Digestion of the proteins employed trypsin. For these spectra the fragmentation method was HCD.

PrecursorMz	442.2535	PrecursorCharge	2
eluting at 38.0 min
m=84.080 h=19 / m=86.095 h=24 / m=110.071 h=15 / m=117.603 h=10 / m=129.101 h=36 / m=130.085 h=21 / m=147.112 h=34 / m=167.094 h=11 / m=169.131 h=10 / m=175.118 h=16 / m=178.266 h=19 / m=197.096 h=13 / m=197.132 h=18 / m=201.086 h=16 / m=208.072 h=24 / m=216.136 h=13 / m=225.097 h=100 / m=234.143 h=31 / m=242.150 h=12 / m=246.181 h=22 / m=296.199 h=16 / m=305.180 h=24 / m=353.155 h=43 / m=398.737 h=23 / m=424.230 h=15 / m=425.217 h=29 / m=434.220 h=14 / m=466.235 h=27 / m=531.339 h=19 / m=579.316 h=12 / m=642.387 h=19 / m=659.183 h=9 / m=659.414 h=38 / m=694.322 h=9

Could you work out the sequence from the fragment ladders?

Taking the precursor at m/z 442.2535 with its charge of 2+, we get a neutral mass of 882.492 Da.

The y series is read from the C-terminus and starts from water plus a proton (19.018):
y1 147.112: +128.094 = K
y2 234.143: +87.031 = S
y3 305.180: +71.037 = A
y5 531.339: +226.159 = a gap consistent with L/I + L/I
y6 659.414: +128.075 = Q
From the end of the y ladder to the whole peptide (MH+): 224.09 = a gap that may be H + S (this step gives no order)

b series, N-terminal end first, starting from the mass of a proton (1.007):
b2 225.097: +224.090 = a gap that may be H + S (this step gives no order)
b3 353.155: +128.058 = Q
b4 466.235: +113.080 = L/I
b5 579.316: +113.081 = L/I
How far from the last b ion to MH+ minus water? 286.17 = a stretch that the mass alone does not identify

Sequence with mass gaps: <224.090>QLLASK. Any L could be I.

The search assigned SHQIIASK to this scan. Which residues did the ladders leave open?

224.090 = SH (calculated 224.091)
Peptide mass: 882.492 Da (calculated).

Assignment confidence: 0.99
Fragment assignments:
84.080	imm K-NH3
86.095	imm L/I
110.071	imm H
129.101	y1-H2O+
130.085	y1-NH3+
147.112	y1+
216.136	y2-H2O+
225.097	b2+
234.143	y2+
242.150	int. QI
305.180	y3+
353.155	b3+
398.737	y7++
466.235	b4+
531.339	y5+
579.316	b5+
642.387	y6-NH3+
659.414	y6+